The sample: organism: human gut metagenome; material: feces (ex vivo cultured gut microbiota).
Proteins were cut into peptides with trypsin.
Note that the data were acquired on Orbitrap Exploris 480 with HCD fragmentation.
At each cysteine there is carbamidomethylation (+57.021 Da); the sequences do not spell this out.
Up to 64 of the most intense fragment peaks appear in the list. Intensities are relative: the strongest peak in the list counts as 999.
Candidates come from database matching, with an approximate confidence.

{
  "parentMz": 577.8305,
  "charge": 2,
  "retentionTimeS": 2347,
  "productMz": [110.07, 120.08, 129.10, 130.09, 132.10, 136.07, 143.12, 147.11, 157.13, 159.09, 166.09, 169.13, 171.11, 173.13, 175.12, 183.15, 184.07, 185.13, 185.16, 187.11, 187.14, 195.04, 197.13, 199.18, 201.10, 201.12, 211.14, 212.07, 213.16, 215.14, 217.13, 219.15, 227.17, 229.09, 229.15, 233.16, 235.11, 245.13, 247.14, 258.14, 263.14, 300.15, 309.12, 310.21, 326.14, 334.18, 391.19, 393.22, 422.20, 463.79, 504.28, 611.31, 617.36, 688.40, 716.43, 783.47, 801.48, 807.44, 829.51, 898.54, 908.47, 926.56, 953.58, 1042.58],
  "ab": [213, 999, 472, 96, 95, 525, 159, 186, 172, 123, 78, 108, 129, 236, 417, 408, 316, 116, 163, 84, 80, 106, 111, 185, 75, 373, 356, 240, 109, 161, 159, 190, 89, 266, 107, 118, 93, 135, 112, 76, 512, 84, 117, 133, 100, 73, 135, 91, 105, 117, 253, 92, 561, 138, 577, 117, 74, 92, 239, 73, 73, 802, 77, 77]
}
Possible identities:
#1 NNPLVLITDR - near certain
Monoisotopic mass: 1153.6455 Da
Mass error: +0.8 ppm
Intensity explained: 32%
Cleavages seen: 7 of 9
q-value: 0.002
Measured neutral mass: 1153.646 Da
Peptide ends: one end was not made by the enzyme
Order not shown by the fragments: T8-D9
Peaks accounted for: 926.56: y8; 716.43: y6; 617.36: y5; 175.12: y1; 229.09: b2; 504.28: y4; 212.07: b2-NH3; 829.51: y7; 391.19: y3; 310.21: PLV internal; 309.12: b3-NH3; 463.79: y8 2+; 422.20: b4-NH3; 326.14: b3; 201.10: a2